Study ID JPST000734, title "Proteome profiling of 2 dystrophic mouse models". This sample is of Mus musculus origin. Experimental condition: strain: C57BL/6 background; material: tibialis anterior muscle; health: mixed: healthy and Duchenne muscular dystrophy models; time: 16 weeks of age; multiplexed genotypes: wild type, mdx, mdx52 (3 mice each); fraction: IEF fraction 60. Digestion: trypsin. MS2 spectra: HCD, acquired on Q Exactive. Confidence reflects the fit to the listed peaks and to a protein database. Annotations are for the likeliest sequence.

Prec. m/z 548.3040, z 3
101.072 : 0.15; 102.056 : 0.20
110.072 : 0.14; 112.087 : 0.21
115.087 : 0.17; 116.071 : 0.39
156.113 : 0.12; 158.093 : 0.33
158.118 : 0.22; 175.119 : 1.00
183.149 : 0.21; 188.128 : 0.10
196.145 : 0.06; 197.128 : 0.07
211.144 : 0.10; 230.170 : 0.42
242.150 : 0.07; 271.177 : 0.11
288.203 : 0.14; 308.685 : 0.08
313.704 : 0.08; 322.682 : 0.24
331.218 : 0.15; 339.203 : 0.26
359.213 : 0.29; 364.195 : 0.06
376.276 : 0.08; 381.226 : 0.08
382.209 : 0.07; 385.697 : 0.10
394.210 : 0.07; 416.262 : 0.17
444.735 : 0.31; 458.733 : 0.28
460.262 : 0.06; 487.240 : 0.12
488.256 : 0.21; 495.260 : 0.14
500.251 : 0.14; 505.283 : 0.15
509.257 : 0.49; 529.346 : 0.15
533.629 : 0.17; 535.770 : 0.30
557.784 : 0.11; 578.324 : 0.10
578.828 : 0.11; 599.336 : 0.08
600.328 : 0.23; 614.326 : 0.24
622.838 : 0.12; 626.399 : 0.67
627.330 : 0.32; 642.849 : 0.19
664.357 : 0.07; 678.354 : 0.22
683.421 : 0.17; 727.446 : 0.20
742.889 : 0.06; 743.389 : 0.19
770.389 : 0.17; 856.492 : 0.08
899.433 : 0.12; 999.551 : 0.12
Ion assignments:
- Q immonium, 101.07
- E immonium, 102.06
- R-NH3 immonium, 112.09
- y1-NH3, 158.09
- y1, 175.12
- PI-CO internal, 183.15
- PI internal, 211.14
- cleaved tag, 230.17
- IQ internal, 242.15
- y2-NH3, 271.18
- y2, 288.20
- y5^2, 313.70
- b3^2, 322.68
- a1, 331.22
- PIQ internal, 339.20
- b1, 359.21
- b4-NH3^2, 385.70
- b4^2, 394.21
- y3, 416.26
- b5^2, 458.73
- a2, 460.26
- b2, 488.26
- b6-H2O^2, 500.25
- b6^2, 509.26
- y4, 529.35
- b7^2, 557.78
- y9^2, 578.32
- y9^2 13C, 578.83
- b8^2, 614.33
- y5, 626.40
- b3-NH3, 627.33
- y10^2, 642.85
- b9^2, 678.35
- y6, 727.45
- b4-NH3, 770.39
- y7, 856.49
- b5-NH3, 899.43
- y8, 999.55
Candidate: (+229.16)-EERE(+14.02)ETPIQLR
Match confidence: very likely, 90%
PTMs: a TMT 6/10/11-plex tag on the N-terminus and methylation on E4; Mass error: +0.8 ppm; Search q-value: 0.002; Stretches of unproven order: none